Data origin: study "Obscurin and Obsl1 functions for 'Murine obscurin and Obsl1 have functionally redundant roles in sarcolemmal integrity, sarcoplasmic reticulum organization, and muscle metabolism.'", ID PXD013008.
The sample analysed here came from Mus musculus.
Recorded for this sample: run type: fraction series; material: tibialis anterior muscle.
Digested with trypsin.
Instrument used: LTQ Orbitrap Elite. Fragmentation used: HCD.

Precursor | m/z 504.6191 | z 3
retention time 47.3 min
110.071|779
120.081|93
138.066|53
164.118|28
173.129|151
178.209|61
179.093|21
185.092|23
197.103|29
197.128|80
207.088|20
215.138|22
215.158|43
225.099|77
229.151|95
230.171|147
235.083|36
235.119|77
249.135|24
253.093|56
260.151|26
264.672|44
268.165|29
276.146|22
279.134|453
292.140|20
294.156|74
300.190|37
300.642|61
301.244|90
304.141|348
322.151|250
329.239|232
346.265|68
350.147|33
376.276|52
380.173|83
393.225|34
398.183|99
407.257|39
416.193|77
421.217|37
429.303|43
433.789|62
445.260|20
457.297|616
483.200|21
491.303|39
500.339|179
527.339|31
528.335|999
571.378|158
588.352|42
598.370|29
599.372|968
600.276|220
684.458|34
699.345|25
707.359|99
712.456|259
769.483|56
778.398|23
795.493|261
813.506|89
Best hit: [TMT6plex]-VQAALTVPSHPY - 0.99
Modified residues: a TMT 6/10/11-plex tag on the N-terminus | Elemental formula: C67[13C]4H111N16[15N]O19 | Calculated mass: 1510.8347 Da | Error: +0.5 ppm | Explained intensity: 80% | Bonds covered: 9 of 11 | Protein's organism: Mus musculus | Termini: one end was not made by the enzyme
Explained peaks: b3+ (528.335) | b4+ (599.372) | H immonium (110.071) | b2+ (457.297) | y2+ (279.134) | internal PSH-H2O (304.141) | b6-H2O+ (795.493) | b5+ (712.456) | internal PSH (322.151) | b1+ (329.239) | y5+ (600.276) | a3+ (500.339) | a4+ (571.378) | tag ion (230.171) | y3-H2O+ (398.183) | a1+ (301.244) | b6+ (813.506) | internal VP (197.128) | internal SH (225.099) | y3+ (416.193) | internal HP (235.119) | y5++ (300.642) | a2+ (429.303) | internal VPSH (421.217) | a5+ (684.458) | internal SH-CO (197.103) | y6+ (699.345) | internal PS (185.092) | internal LT (215.138) | internal SH-H2O (207.088)